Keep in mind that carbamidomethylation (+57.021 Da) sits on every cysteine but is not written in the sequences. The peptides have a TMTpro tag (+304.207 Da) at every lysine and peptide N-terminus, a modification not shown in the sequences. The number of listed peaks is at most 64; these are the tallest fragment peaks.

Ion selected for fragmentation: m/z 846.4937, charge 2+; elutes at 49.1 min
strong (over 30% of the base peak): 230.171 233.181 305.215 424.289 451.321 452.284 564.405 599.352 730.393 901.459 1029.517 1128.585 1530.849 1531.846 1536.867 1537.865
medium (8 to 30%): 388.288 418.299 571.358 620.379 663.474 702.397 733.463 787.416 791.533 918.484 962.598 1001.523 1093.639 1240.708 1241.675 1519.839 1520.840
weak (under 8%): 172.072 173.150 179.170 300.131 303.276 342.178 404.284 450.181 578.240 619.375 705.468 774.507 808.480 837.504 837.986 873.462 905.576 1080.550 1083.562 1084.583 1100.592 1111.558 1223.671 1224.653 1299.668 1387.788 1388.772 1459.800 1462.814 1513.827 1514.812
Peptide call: FFMGNQVLK (prob. 0.99)
Monoisotopic mass: 1690.9726 Da
Intensity explained: 66%
Bond coverage: 8 of 8
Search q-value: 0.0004
Protein's organism: Homo sapiens
Order not fixed by the main ion series: none
Peak annotations: GN internal (172.072); GNQ internal (300.131); cleaved tag (305.215); NQV internal (342.178); a1 (424.289); FMGN internal (450.181); y1 (451.321); b1 (452.284); y2 (564.405); a2 (571.358); b2 (599.352); y3 (663.474); a3 (702.397); b3 (730.393); y4-NH3 (774.507); b4 (787.416); y4 (791.533); precursor-NH3++ (837.986); a5 (873.462); b5 (901.459); y5 (905.576); y6 (962.598); a6 (1001.523); b6 (1029.517); y7 (1093.639); a7 (1100.592); b7-NH3 (1111.558); b7 (1128.585); b8-NH3 (1224.653); y8 (1240.708); b8 (1241.675)

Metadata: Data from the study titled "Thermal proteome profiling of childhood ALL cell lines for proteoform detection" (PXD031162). Species: Homo sapiens. Conditions of this sample: material: cells; health: childhood B cell precursor acute lymphoblastic leukemia; extract: soluble protein after heat treatment; fraction: 56. Proteolysis was carried out with trypsin. MS/MS on Q Exactive HF, fragmentation by HCD.